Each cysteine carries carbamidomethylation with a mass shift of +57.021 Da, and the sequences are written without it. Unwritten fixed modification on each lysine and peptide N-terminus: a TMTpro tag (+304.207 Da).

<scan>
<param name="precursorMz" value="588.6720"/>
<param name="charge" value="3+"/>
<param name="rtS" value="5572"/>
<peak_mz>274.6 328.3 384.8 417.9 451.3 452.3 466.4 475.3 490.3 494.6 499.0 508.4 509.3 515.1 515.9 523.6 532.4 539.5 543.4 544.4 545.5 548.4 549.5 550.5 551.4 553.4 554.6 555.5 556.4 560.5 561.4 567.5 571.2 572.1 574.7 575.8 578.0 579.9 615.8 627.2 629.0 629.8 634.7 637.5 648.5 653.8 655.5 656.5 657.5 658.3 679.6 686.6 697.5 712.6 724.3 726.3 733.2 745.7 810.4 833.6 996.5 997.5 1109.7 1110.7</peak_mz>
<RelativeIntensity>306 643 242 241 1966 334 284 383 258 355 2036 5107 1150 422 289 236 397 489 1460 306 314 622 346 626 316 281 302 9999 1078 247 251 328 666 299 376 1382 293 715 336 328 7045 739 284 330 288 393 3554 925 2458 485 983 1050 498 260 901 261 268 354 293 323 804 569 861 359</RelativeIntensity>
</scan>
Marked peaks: 451.3 is y1; 508.4 is y2; 655.5 is y3; 328.3 is y3++; 384.8 is y4++; 466.4 is y5++; 532.4 is b2; 833.6 is b4; 996.5 is b5; 499.0 is b5++; 1109.7 is b6; 555.5 is b6++; 629.0 is b7++; 637.5 is y3-H2O; 657.5 is b8++ or y8-H2O++; 452.3 is y1 isotope; 509.3 is y2 isotope; 656.5 is y3 isotope; 997.5 is b5 isotope; 1110.7 is b6 isotope
Leading candidate: QVWDYLFGK [almost certain]
Modifications: only the fixed ones; Theoretical neutral mass: 1762.9903 Da; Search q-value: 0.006; Protein: Actin-related protein 6 (ACTR6, Q9GZN1); Protein positions: 73-81; Observed mass: 1762.994 Da; Stretches of unproven order: Q1-V2, W3-D4

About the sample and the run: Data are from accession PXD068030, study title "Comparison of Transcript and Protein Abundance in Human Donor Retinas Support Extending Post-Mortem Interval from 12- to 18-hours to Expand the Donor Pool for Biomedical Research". Sample organism: Homo sapiens. The proteins underwent trypsin digestion. How were the spectra acquired? On Orbitrap Eclipse, using CID. MS2 resolution: low (0.5 m/z tolerance).